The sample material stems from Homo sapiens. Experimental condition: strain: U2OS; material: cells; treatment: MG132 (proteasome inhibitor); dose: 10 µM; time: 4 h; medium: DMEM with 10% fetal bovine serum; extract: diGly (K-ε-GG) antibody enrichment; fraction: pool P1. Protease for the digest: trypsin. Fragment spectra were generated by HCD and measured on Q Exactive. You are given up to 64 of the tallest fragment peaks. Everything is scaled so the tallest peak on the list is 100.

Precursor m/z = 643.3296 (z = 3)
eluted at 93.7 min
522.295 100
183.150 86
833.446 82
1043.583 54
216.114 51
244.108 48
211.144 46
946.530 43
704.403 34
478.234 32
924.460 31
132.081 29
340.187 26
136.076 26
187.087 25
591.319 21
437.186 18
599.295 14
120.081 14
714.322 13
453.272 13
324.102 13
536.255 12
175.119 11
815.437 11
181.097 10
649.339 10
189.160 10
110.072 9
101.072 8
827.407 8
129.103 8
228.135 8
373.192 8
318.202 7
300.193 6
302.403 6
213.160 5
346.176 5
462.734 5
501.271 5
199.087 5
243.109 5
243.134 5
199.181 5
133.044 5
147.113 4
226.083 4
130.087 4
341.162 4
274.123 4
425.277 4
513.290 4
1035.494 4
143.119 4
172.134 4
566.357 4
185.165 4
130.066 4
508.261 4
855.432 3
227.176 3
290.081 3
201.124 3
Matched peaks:
175.119: y1+ +R
599.295: y4+ +NYF
714.322: y5+ +D
827.407: y6+ +L
924.460: y7+ +P
462.734: y7++
324.102: b2+ +YC[+57.0215]
437.186: b3+ +L
536.255: b4+ +V
649.339: b5+ +I
1035.494: y8-NH3+
508.261: a4+
101.072: imm(Q)
120.081: imm(F)
133.044: imm(C(cam))
136.076: imm(Y)
Top hit: YC[+57.0215]LVILNQPLDNYFR [99%]
PTMs: carbamidomethylation on C2
Molecular formula: C89H134N22O24S
Cleavages seen: 9 of 14
Protein match: Thiamine pyrophosphokinase 1 (TPK1, Q9H3S4)
Position in protein: 19-33
Species: Homo sapiens
Residues the ladder does not order: Y1-C2, L6-Q8, N12-F14